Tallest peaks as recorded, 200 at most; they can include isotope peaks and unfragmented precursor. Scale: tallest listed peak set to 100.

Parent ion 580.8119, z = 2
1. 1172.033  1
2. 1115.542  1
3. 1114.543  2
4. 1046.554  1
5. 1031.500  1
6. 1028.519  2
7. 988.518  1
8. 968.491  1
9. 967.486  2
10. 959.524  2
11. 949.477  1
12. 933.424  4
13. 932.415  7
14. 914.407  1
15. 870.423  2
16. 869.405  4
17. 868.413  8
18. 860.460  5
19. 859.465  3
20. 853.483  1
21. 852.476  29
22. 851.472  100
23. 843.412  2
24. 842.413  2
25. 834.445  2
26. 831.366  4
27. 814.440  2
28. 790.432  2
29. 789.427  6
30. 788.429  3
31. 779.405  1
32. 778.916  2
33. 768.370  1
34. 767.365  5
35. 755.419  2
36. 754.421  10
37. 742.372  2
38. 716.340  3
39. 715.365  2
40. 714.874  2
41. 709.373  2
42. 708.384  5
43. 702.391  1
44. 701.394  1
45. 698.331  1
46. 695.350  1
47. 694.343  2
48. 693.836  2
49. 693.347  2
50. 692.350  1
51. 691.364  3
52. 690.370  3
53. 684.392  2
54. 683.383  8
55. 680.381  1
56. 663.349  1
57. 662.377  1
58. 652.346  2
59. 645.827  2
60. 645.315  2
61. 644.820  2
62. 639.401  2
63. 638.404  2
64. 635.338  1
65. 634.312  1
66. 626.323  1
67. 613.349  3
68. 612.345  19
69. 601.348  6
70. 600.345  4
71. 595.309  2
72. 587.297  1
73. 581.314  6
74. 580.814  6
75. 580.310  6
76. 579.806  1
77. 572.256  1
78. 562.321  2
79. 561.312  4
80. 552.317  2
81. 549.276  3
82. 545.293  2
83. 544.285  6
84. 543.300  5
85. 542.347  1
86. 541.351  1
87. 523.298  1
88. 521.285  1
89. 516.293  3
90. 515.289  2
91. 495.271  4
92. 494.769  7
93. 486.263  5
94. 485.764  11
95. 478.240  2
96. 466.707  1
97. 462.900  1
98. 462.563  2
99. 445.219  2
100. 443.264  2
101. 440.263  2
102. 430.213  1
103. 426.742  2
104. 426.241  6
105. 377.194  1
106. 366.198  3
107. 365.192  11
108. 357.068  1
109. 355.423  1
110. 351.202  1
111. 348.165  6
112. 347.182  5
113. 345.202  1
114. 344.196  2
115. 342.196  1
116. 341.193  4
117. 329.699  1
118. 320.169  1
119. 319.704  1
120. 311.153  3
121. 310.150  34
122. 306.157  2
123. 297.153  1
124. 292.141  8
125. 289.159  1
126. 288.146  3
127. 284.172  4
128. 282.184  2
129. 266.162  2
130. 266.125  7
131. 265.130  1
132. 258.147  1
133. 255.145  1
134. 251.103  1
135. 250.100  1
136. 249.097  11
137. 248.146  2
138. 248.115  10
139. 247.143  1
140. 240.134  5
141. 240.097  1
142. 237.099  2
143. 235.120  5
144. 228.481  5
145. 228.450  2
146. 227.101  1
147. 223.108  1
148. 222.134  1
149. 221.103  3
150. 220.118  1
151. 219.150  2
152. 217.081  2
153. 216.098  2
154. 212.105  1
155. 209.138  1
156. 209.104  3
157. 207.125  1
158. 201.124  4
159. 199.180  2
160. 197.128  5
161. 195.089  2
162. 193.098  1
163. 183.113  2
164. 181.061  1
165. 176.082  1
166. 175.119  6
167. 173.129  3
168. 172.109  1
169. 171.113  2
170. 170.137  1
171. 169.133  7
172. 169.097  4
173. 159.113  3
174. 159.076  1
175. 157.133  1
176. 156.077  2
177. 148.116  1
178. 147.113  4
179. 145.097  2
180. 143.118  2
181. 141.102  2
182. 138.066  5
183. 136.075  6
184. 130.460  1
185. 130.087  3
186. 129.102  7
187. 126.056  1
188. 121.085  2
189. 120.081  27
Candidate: TAHPAAPGPVSR [near certain]
PTMs: none; Elemental formula: C50H81N17O15; Theoretical neutral mass: 1159.6098 Da; Error: -0.5 ppm; Share of listed intensity explained: 46%; Precursor neutral mass: 1159.609 Da; Termini: one end was not made by the enzyme
Explained peaks: 141.102 (int(PA-CO)) | 145.097 (a2) | 169.097 (int(PA)) | 169.133 (int(PV-CO)) | 170.137 (int(PV-CO) 13C) | 175.119 (y1) | 197.128 (int(PV)) | 207.125 (int(HP-CO)) | 209.104 (int(AH)) | 235.120 (int(HP)) | 240.134 (int(PAA)) | 292.141 (b3-H2O) | 297.153 (int(AAPG)) | 306.157 (int(AHP)) | 310.150 (b3) | 311.153 (b3 13C) | 344.196 (y3-NH3) | 345.202 (y3-NH3 13C) | 351.202 (int(PGPV)) | 377.194 (int(AHPA)) | 426.241 (y9(2+)) | 426.742 (y9(2+) 13C) | 440.263 (y4-H2O) | 478.240 (b5) | 485.764 (y10-H2O(2+)) | 486.263 (y10-H2O(2+) 13C) | 494.769 (y10(2+)) | 495.271 (y10(2+) 13C) | 515.289 (y5) | 521.285 (y11-H2O(2+)) | 549.276 (b6) | 580.814 (p(2+)) | 581.314 (p(2+) 13C) | 612.345 (y6) | 613.349 (y6 13C) | 683.383 (y7) | 684.392 (y7 13C) | 754.421 (y8) | 755.419 (y8 13C) | 834.445 (y9-NH3) | 851.472 (y9) | 852.476 (y9 13C) | 853.483 (y9 13C2)

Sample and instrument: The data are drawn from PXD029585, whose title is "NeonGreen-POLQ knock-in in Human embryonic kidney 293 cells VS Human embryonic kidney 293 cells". The sample was sourced from Homo sapiens. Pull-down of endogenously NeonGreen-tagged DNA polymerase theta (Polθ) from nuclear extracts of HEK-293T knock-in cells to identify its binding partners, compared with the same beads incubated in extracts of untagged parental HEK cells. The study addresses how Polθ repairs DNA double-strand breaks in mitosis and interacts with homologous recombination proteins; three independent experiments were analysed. Sample details: strain: HEK-293T; material: nuclear extract; extract: mNeonGreen-Trap immunoprecipitation. Digestion was done with trypsin. Precursors were fragmented using HCD; instrument: Orbitrap Exploris 480.